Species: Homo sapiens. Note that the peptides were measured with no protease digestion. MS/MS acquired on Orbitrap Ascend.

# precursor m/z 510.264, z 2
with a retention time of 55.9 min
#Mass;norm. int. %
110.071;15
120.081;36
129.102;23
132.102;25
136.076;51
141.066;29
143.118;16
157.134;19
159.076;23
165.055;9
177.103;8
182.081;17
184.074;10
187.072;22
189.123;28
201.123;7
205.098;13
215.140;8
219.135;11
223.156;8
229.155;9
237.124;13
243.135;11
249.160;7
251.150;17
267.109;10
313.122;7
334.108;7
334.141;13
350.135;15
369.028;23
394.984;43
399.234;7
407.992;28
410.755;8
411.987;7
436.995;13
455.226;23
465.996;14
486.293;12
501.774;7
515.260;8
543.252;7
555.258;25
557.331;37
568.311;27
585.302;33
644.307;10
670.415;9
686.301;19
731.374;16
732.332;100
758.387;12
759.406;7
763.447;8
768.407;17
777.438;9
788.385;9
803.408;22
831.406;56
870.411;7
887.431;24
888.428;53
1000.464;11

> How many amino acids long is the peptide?
9 residues.

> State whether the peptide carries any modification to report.
Yes. Modification list: oxidation on M6.

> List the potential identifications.
1. REIGEM(ox)VGL: confident

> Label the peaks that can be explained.
132.10 → y1
189.12 → y2
399.23 → b3
585.30 → b5
732.33 → b6
831.41 → b7
888.43 → b8
870.41 → b8-H2O
803.41 → a7
334.11 → int. GEM(ox)